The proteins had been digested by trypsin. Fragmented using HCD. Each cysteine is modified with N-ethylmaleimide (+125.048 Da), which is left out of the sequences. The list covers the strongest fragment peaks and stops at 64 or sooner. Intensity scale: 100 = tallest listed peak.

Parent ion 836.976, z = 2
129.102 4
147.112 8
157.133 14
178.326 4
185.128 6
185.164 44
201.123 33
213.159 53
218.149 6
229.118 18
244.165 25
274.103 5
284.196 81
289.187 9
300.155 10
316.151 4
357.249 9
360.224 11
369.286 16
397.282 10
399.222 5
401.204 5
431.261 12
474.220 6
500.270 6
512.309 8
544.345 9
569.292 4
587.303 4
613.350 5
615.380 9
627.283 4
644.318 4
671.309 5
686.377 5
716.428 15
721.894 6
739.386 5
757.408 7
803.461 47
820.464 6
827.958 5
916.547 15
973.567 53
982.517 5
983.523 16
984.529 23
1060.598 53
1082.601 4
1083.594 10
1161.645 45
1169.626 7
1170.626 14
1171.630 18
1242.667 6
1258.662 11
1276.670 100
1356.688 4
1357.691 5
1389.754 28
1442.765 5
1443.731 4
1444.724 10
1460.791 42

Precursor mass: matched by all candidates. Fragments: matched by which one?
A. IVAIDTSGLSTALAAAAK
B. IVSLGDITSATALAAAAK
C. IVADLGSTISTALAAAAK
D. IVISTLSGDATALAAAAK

Answer: A
Tally of matched b and y ions: 22 for A, 10 for B, 18 for C and 10 for D.

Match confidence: confident
Ions assigned:
| m/z | ion |
|---|---|
| 129.102 | y1-H2O |
| 147.112 | y1 |
| 157.133 | internal AI-CO |
| 185.128 | internal AI |
| 185.164 | a2 |
| 201.123 | y2-NH3 |
| 213.159 | b2 |
| 218.149 | y2 |
| 229.118 | internal ID |
| 284.196 | b3 |
| 289.187 | y3 |
| 300.155 | internal AID |
| 360.224 | y4 |
| 369.286 | a4 |
| 397.282 | b4 |
| 399.222 | internal VAID |
| 401.204 | internal AIDT |
| 431.261 | y5 |
| 512.309 | b5 |
| 544.345 | y6 |
| 613.350 | b6 |
| 615.380 | y7 |
| 686.377 | y15-H2O^2+ |
| 716.428 | y8 |
| 721.894 | y16-H2O^2+ |
| 757.408 | b8 |
| 803.461 | y9 |
| 916.547 | y10 |
| 973.567 | y11 |
| 1060.598 | y12 |
| 1161.645 | y13 |
| 1258.662 | y14-H2O |
| 1276.670 | y14 |
| 1389.754 | y15 |
| 1460.791 | y16 |